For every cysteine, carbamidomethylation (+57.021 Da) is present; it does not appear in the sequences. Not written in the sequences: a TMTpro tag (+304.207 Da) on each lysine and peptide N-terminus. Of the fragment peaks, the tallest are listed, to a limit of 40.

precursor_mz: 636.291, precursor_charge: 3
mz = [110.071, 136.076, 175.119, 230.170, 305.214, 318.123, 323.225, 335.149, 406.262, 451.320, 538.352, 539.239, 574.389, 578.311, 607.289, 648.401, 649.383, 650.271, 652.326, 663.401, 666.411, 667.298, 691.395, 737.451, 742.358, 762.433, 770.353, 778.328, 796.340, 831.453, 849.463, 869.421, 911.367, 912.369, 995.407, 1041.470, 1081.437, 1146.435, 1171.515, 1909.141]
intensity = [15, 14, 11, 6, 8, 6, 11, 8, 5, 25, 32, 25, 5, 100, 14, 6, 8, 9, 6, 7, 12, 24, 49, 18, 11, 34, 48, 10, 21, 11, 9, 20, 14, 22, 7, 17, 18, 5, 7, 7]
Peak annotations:
  175.119 y1+
  335.149 y2+
  539.239 y4+
  667.298 y5+
  796.340 y6+
  911.367 y7+
  406.262 b1+
  578.311 b3+
  691.395 b4+
  762.433 b5+
  849.463 b6+
  318.123 y2-NH3+
  650.271 y5-NH3+
  778.328 y6-H2O+
  1081.437 y9-CH4SO+
  831.453 b6-H2O+
  663.401 a4+
  305.214 whole tag
Peptide: TGDIASM(ox)DEQGFCR
Confidence in the match: confident
PTMs: oxidation on M7 | Molecular formula: C71[13C]7H124N20[15N]2O29S2 | Explained intensity: 54% | Backbone bonds with an ion: 11 of 13 | Observed mass: 1905.851 Da

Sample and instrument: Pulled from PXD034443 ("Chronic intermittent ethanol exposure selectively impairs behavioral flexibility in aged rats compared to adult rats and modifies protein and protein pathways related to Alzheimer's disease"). Sample: Rattus norvegicus. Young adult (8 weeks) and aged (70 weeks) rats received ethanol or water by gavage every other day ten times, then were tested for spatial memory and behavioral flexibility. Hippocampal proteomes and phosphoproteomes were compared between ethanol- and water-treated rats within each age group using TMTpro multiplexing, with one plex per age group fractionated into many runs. Conditions of this sample: material: hippocampus; time: aged (70 weeks old at start); tmt mix: ethanol gavage and water gavage rats; fraction: 9. The protease here was trypsin. The instrument was Q Exactive HF.